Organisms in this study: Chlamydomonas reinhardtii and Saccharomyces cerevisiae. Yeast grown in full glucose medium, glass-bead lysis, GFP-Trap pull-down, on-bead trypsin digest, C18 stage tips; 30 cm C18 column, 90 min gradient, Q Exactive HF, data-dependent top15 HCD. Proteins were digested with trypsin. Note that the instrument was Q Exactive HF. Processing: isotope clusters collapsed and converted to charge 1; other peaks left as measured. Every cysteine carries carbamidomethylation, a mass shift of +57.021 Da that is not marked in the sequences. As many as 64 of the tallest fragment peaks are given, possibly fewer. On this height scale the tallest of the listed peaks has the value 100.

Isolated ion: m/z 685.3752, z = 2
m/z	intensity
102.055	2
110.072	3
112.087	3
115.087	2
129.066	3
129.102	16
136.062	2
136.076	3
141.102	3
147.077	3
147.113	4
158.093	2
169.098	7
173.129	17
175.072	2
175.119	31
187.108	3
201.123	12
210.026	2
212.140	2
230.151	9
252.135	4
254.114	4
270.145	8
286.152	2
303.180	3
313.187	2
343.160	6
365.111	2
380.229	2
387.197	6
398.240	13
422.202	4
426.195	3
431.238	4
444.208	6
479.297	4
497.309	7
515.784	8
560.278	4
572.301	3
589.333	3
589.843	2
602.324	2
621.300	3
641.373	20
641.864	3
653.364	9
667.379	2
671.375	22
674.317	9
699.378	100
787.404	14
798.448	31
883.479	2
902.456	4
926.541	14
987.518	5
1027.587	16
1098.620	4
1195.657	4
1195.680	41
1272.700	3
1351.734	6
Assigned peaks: 112.087 R-17 immonium; 141.102 int PA-28; 147.077 a2; 158.093 y1-17; 169.098 int PA; 175.072 b2; 175.119 y1; 212.140 int TK-18; 230.151 int TK; 252.135 int PAT-18; 254.114 b3-18; 270.145 int PAT; 313.187 int PSK; 343.160 b4; 387.197 y3; 398.240 int PATK; 426.195 b5-18; 444.208 b5; 497.309 int PATKV; 572.301 b6; 589.333 y11-18^2; 602.324 y5; 641.864 y12^2; 653.364 b7-18; 671.375 b7; 699.378 y6; 798.448 y7; 926.541 y8; 1027.587 y9; 1098.620 y10; 1195.680 y11
Leading candidate: SSPATKVPSKPDR (prob. 99%)
Backbone bonds with an ion: 10 of 12; Protein match: FACT complex subunit SPT16 (SPT16, P32558); Protein positions: 459-471; Neutral mass: 1368.736 Da